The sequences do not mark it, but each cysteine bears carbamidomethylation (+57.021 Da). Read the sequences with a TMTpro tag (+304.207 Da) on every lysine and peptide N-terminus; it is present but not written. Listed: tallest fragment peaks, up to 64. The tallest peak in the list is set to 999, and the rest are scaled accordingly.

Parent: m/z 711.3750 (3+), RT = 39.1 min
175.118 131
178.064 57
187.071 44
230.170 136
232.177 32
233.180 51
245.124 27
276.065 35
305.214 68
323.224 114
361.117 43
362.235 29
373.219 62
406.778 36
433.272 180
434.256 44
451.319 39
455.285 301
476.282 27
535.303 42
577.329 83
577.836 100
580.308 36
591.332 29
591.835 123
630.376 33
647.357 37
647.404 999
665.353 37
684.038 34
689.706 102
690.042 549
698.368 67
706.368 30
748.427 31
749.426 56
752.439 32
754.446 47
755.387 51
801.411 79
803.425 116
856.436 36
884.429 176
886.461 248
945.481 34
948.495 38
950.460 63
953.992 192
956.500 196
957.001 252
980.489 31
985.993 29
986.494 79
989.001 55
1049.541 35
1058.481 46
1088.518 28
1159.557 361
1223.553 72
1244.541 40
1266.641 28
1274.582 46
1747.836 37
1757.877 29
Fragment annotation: y1 +R (175.12), y4 +ITS (476.28), y5 +T (577.33), y6 +E (706.37), y7 +P (803.43), y8 +M[+15.9949] (950.46), y11 +ASD (1223.55), b1 +G (362.24), b3(2+) +KN[+0.9840] (455.29), b6(2+) +ASD (591.84), b7(2+) +M[+15.9949] (665.35), y2-NH3 (245.12), y8-CH4SO (886.46), y10-CH4SO (1088.52), y11-CH4SO (1159.56), y12-CH4SO (1274.58), parent-CH4SO(3+) (690.04), tag ion (305.21)
Best candidate: GKN[+0.9840]ASDM[+15.9949]PETITSR, firm, 98%
Mods: deamidation on N3 and oxidation on M7 | Formula: C76[13C]14H152N20[15N]4O32S | Theoretical neutral mass: 2131.1076 Da | Precursor mass error: -2.1 ppm | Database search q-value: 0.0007 | Protein's organism: Homo sapiens | Precursor neutral mass: 2131.103 Da | Order not fixed by the main ion series: K2-N3, A4-D6, I11-S13

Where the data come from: In terms of species, the sample is from Homo sapiens. The digest was prepared with trypsin. Measured on Orbitrap Exploris 480 (HCD).